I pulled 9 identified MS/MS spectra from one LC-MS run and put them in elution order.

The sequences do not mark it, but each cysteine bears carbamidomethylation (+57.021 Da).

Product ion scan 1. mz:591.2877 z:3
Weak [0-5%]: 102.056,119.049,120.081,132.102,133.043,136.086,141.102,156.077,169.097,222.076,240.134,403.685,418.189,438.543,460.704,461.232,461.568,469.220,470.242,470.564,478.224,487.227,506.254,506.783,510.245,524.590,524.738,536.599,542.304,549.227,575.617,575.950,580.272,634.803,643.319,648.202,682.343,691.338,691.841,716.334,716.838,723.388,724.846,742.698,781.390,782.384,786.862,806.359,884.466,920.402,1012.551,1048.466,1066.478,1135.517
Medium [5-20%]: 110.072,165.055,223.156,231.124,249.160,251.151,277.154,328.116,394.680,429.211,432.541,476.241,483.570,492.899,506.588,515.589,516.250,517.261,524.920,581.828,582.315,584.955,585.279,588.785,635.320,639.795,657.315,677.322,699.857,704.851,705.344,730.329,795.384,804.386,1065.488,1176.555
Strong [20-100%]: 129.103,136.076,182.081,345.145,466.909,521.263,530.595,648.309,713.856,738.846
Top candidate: CTRMKENQKHIYY via the M+1 peak, probability 99%
Fragment assignments: 102.056 is immonium E; 110.072 is immonium H; 133.043 is a(1); 136.076 is immonium Y; 182.081 is y(1); 223.156 is int. HI-CO; 249.160 is int. IY-CO; 251.151 is int. HI; 277.154 is int. IY; 345.145 is y(2); 394.680 is b(6)-H2O(2+); 403.685 is b(6)(2+); 418.189 is b(3); 460.704 is b(7)(2+); 524.738 is b(8)(2+); 549.227 is b(4); 580.272 is b(9)-NH3(2+); 584.955 is p-H2O(3+); 585.279 is p-NH3(3+); 588.785 is b(9)(2+); 648.309 is b(10)-H2O(2+); 657.315 is b(10)(2+); 677.322 is b(5); 704.851 is b(11)-H2O(2+); 705.344 is b(11)-NH3(2+); 713.856 is b(11)(2+); 723.388 is y(5); 786.862 is b(12)-NH3(2+); 795.384 is b(12)(2+); 806.359 is b(6); 920.402 is b(7); 1048.466 is b(8); 1176.555 is b(9)

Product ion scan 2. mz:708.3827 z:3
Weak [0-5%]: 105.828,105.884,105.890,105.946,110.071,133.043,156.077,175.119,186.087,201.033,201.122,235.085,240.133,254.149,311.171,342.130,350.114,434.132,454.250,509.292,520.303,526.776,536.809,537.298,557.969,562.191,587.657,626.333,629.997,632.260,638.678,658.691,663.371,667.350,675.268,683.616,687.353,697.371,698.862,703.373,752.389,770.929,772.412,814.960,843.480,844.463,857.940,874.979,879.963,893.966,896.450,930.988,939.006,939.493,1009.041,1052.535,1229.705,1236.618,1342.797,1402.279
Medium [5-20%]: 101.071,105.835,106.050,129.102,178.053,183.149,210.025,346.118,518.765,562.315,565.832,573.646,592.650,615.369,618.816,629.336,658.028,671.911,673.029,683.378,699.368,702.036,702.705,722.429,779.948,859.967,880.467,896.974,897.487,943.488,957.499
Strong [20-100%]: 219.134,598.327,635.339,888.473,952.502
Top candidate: GSKSGRTSKKIVITDCGQLS via the M+1 peak, probability 99%
Fragment assignments: 101.071 is immonium Q; 106.050 is y(1); 133.043 is immonium C(cam); 201.122 is y(2)-H2O; 219.134 is y(2); 346.118 is int. CGQ; 434.132 is int. TDCG; 509.292 is b(10)(2+); 565.832 is b(11)(2+); 615.369 is b(12)(2+); 671.911 is b(13)(2+); 702.036 is p-H2O(3+); 722.429 is b(14)(2+); 779.948 is b(15)(2+); 844.463 is y(15)-H2O(2+); 859.967 is b(16)(2+); 879.963 is b(17)-NH3(2+); 880.467 is b(17)-NH3(2+) isotope; 888.473 is b(17)(2+); 943.488 is b(18)-H2O(2+); 952.502 is b(18)(2+); 1009.041 is b(19)(2+)

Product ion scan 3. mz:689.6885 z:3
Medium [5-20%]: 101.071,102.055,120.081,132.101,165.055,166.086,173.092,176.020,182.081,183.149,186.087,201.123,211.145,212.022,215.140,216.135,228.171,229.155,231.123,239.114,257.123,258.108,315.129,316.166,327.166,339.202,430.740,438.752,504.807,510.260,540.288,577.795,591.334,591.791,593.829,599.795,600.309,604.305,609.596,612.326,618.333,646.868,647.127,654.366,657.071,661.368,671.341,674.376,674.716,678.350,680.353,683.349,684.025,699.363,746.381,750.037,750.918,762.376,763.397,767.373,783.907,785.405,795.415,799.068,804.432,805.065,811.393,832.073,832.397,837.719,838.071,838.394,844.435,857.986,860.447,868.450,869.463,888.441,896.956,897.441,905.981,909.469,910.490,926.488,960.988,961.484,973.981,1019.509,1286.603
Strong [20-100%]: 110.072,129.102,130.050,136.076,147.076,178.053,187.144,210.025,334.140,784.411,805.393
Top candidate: KVRIDEYDYSKPIQGQQ, probability 99%
Fragment assignments: 101.071 is immonium Q; 102.055 is immonium E; 130.050 is y(1)-NH3; 136.076 is immonium Y; 147.076 is y(1); 211.145 is b(2)-NH3; 228.171 is b(2); 257.123 is y(2)-H2O; 258.108 is y(2)-NH3; 315.129 is y(3)-NH3; 339.202 is int. PIQ; 510.260 is b(8)(2+); 591.791 is b(9)(2+); 684.025 is p-NH3(3+); 699.363 is b(11)(2+); 795.415 is b(13)-H2O(2+); 804.432 is b(13)(2+); 868.450 is b(14)(2+); 888.441 is b(15)-NH3(2+); 896.956 is b(15)(2+); 960.988 is b(16)(2+); 961.484 is y(16)-NH3(2+); 1019.509 is b(8)

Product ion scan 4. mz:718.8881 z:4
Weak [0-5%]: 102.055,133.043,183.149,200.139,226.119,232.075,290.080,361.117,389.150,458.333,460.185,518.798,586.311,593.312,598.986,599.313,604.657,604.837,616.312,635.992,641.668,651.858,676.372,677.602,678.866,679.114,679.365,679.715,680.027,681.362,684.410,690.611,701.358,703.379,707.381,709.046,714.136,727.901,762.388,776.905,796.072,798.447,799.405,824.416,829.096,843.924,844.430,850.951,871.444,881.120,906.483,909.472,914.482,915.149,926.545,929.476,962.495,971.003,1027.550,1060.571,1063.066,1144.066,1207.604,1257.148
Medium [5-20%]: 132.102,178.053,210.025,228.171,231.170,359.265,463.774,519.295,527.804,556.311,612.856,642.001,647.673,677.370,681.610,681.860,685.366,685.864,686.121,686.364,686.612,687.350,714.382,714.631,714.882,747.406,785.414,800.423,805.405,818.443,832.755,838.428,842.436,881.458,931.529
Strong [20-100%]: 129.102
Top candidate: KANLEKNKQGLETDNKELACEVKVL via the M+1 peak, probability 99%
Fragment assignments: 102.055 is immonium E; 132.102 is y(1); 133.043 is immonium C(cam); 200.139 is b(2); 228.171 is int. VK; 231.170 is y(2); 232.075 is int. AC; 290.080 is int. CE; 359.265 is y(3); 361.117 is int. ACE; 389.150 is int. CEV; 458.333 is y(4); 460.185 is int. ACEV; 463.774 is b(8)(2+); 518.798 is b(9)-H2O(2+); 519.295 is b(9)-NH3(2+); 527.804 is b(9)(2+); 556.311 is b(5); 604.657 is b(16)(3+); 612.856 is b(11)(2+); 647.673 is b(17)(3+); 651.858 is y(11)(2+); 684.410 is b(6); 685.366 is b(18)(3+); 686.612 is y(24)(4+); 709.046 is b(19)(3+); 714.136 is p-H2O(4+); 714.382 is p-NH3(4+); 714.631 is p-NH3(4+) isotope; 714.882 is p-NH3(4+) 2nd isotope; 727.901 is b(13)(2+); 747.406 is y(6); 762.388 is b(20)(3+); 776.905 is b(14)-NH3(2+); 785.414 is b(14)(2+); 798.447 is b(7); 805.405 is b(21)(3+); 818.443 is y(7); 824.416 is y(14)(2+); 838.428 is b(22)(3+); 842.436 is b(15)(2+); 881.120 is b(23)(3+); 881.458 is b(23)(3+) isotope; 906.483 is b(16)(2+); 909.472 is y(16)(2+); 915.149 is y(24)(3+); 926.545 is b(8); 931.529 is y(8); 962.495 is b(17)-NH3(2+); 971.003 is b(17)(2+); 1027.550 is b(18)(2+); 1060.571 is y(9); 1063.066 is b(19)(2+); 1207.604 is b(21)(2+)

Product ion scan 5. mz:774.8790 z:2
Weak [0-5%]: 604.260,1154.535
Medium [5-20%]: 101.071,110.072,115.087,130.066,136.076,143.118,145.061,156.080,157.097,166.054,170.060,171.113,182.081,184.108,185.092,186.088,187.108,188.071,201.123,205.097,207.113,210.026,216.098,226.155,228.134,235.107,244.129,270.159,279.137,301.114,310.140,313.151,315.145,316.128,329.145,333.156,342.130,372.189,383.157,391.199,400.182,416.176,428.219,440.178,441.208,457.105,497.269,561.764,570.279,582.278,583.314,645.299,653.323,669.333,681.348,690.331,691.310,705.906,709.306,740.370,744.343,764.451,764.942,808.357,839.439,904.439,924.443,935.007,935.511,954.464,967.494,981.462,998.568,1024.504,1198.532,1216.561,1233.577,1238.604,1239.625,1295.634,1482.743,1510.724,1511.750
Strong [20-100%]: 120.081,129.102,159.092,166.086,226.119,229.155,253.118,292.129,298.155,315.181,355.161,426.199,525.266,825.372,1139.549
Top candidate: WKPQEAVQGDVGSF via the M+1 peak, probability 99%
Fragment assignments: 101.071 is immonium Q; 120.081 is immonium F; 159.092 is immonium W; 166.086 is y(1); 226.119 is int. VGS-H2O; 235.107 is y(2)-H2O; 244.129 is int. VGS; 253.118 is y(2); 292.129 is y(3)-H2O; 298.155 is b(2)-NH3; 301.114 is int. QGD; 310.140 is y(3); 315.181 is b(2); 329.145 is int. QEA; 355.161 is int. PQE; 391.199 is y(4)-H2O; 400.182 is int. VQGD; 426.199 is int. PQEA; 525.266 is int. PQEAV; 561.764 is b(10)-NH3(2+); 570.279 is b(10)(2+); 653.323 is int. PQEAVQ; 669.333 is b(5); 681.348 is y(13)(2+); 691.310 is y(7)-H2O; 709.306 is y(7); 740.370 is b(6); 839.439 is b(7); 967.494 is b(8); 1024.504 is b(9); 1139.549 is b(10); 1216.561 is y(12)-NH3; 1233.577 is y(12); 1238.604 is b(11); 1295.634 is b(12)

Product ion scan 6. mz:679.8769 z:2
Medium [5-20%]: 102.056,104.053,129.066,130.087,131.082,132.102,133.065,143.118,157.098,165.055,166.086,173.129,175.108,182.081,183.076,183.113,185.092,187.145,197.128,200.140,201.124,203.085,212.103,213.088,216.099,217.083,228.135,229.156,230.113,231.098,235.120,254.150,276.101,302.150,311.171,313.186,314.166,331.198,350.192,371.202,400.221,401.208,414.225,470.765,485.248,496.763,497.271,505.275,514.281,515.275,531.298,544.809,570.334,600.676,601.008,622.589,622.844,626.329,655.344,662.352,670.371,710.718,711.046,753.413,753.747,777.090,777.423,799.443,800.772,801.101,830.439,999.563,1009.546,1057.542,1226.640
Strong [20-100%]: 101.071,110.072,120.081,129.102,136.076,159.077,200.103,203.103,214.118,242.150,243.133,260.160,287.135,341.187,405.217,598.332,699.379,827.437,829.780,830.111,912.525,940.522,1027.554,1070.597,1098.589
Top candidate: RVDNITQISAQL via the M+1 peak, probability 99%
Fragment assignments: 101.071 is immonium Q; 132.102 is y(1); 242.150 is y(2)-H2O; 243.133 is y(2)-NH3; 260.160 is y(2); 287.135 is int. SAQ; 313.186 is y(3)-H2O; 331.198 is y(3); 341.187 is b(6)-H2O(2+); 350.192 is b(6)(2+); 371.202 is b(3); 400.221 is y(4)-H2O; 401.208 is y(4)-NH3; 405.217 is b(7)-H2O(2+); 414.225 is b(7)(2+); 470.765 is b(8)(2+); 485.248 is b(4); 505.275 is b(9)-H2O(2+); 514.281 is b(9)(2+); 570.334 is a(5); 598.332 is b(5); 670.371 is p-H2O(2+); 699.379 is b(6); 799.443 is a(7); 827.437 is b(7); 912.525 is a(8); 940.522 is b(8); 999.563 is a(9); 1009.546 is b(9)-H2O; 1027.554 is b(9); 1070.597 is a(10); 1098.589 is b(10); 1226.640 is b(11)

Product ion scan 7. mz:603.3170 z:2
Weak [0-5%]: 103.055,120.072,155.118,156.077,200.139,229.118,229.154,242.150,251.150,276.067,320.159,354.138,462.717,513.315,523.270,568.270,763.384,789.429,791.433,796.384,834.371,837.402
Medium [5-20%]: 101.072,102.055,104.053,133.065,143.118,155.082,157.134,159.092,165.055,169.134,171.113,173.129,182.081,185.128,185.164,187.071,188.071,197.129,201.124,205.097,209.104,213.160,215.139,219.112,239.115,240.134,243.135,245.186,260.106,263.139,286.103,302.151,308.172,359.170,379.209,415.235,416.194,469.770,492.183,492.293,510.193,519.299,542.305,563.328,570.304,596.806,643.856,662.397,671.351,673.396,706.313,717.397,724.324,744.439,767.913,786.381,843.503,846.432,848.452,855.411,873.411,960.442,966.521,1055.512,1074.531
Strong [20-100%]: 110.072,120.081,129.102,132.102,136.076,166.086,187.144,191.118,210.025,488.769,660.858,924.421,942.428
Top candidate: FATIHTDSSLL via the M+1 peak, probability 99%
Fragment assignments: 110.072 is immonium H; 120.081 is immonium F; 132.102 is y(1); 191.118 is a(2); 219.112 is b(2); 245.186 is y(2); 302.151 is b(3)-H2O; 320.159 is b(3); 354.138 is int. HTD; 415.235 is b(4)-H2O; 542.305 is a(5); 570.304 is b(5); 671.351 is b(6); 786.381 is b(7); 873.411 is b(8); 942.428 is b(9)-H2O; 960.442 is b(9); 1055.512 is b(10)-H2O

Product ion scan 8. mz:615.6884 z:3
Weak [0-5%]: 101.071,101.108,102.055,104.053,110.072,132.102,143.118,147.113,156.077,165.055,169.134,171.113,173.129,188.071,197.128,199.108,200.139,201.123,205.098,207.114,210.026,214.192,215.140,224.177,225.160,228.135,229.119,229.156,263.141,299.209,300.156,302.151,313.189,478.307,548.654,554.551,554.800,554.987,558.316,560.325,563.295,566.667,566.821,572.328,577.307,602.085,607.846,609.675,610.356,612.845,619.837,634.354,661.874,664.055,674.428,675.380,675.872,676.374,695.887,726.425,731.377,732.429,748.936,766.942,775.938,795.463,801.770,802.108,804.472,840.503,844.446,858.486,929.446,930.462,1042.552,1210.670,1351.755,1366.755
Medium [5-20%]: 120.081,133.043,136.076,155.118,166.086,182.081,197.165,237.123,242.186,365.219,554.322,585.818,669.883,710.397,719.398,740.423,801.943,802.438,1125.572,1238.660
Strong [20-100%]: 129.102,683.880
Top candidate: KIGGVTERMPTPVIKAF via the M+1 peak, probability 99%
Fragment assignments: 101.108 is a(1); 102.055 is immonium E; 104.053 is immonium M; 120.081 is immonium F; 166.086 is y(1); 214.192 is a(2); 224.177 is b(2)-H2O; 225.160 is b(2)-NH3; 228.135 is int. IGG; 237.123 is y(2); 242.186 is b(2); 299.209 is b(3); 365.219 is y(3); 478.307 is y(4); 577.307 is b(11)-NH3(2+); 585.818 is b(11)(2+); 609.675 is p-NH3(3+); 634.354 is b(12)(2+); 674.428 is y(6); 683.880 is b(13)(2+); 740.423 is b(14)(2+); 795.463 is b(15)-H2O(2+); 801.943 is y(15)(2+); 804.472 is b(15)(2+); 858.486 is y(16)(2+); 1366.755 is b(13)

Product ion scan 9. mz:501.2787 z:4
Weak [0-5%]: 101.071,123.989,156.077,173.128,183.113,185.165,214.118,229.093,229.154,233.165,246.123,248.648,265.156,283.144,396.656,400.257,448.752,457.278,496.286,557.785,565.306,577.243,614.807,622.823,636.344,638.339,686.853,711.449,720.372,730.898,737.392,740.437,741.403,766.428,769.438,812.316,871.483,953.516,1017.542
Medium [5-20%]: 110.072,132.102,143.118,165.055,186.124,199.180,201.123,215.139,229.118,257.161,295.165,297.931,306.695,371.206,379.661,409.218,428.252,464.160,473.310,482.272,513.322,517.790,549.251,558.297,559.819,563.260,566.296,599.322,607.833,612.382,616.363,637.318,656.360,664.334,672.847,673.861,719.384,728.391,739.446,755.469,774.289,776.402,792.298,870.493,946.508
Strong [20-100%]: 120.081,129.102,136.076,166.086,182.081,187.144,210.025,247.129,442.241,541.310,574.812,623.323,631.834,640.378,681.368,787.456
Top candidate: GRIDVVVNNAGILRDRSF via the M+1 peak, probability 99%
Fragment assignments: 120.081 is immonium F; 166.086 is y(1); 186.124 is int. VN-CO; 201.123 is int. ID-CO; 214.118 is int. VN; 229.093 is int. NN; 229.118 is int. ID; 409.218 is y(3); 442.241 is b(4); 482.272 is y(8)(2+); 517.790 is y(9)(2+); 541.310 is b(5); 566.296 is y(10)-NH3(2+); 574.812 is y(10)(2+); 612.382 is a(6); 622.823 is y(11)-H2O(2+); 623.323 is y(11)-NH3(2+); 631.834 is y(11)(2+); 640.378 is b(6); 681.368 is y(12)(2+); 711.449 is a(7); 730.898 is y(13)(2+); 739.446 is b(7); 776.402 is y(6)-NH3; 946.508 is y(8)-NH3; 1017.542 is y(9)-NH3

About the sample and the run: Taxon: Homo sapiens. Proteins were proteolysed with chymotrypsin. Which instrument and fragmentation? Q Exactive Plus and HCD.